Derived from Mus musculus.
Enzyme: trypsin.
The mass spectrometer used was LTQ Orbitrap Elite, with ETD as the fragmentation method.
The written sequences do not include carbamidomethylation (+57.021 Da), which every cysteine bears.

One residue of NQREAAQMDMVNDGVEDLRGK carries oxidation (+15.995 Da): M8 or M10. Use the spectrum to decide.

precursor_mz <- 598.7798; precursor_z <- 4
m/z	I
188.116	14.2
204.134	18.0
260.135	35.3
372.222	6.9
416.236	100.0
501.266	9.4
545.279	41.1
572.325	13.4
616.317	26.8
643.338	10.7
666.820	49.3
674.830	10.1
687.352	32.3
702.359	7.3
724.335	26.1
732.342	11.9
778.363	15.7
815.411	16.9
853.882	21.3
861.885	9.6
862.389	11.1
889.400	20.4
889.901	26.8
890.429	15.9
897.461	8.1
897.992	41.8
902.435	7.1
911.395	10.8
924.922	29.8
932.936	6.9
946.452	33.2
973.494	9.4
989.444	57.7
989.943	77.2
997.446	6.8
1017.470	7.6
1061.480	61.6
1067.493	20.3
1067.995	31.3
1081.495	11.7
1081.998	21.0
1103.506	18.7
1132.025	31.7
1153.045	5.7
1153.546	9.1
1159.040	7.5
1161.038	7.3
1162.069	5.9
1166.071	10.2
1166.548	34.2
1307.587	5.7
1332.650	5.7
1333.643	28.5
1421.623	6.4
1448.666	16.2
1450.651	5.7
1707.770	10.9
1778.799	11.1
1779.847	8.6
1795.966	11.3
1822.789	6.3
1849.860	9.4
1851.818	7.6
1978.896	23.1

Modification at M10 explains z(12)^2+ at 666.820, c(8) at 946.452 and c(9) at 1061.480; modification at M8 does not. Answer: M10 (NQREAAQMDM[Oxidation]VNDGVEDLRGK).

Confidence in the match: 99%
Annotation:
mz,ion
204.134,y(2)
188.116,z(2)
572.325,z(5)
666.820,z(12)^2+
724.335,z(13)^2+
853.882,z(15)^2+
889.400,z(16)^2+
924.922,z(17)^2+
989.444,z(18)^2+
1067.493,z(19)^2+
260.135,c(2)
416.236,c(3)
545.279,c(4)
616.317,c(5)
687.352,c(6)
815.411,c(7)
946.452,c(8)
1061.480,c(9)
1307.587,c(11)
1421.623,c(12)
911.395,c(16)^2+
1103.506,c(19)^2+
973.494,z(9)+H
1333.643,z(12)+H
1448.666,z(13)+H
1707.770,z(15)+H
1778.799,z(16)+H
1978.896,z(18)+H
889.901,z(16)^2+ iso1
989.943,z(18)^2+ iso1
1067.995,z(19)^2+ iso1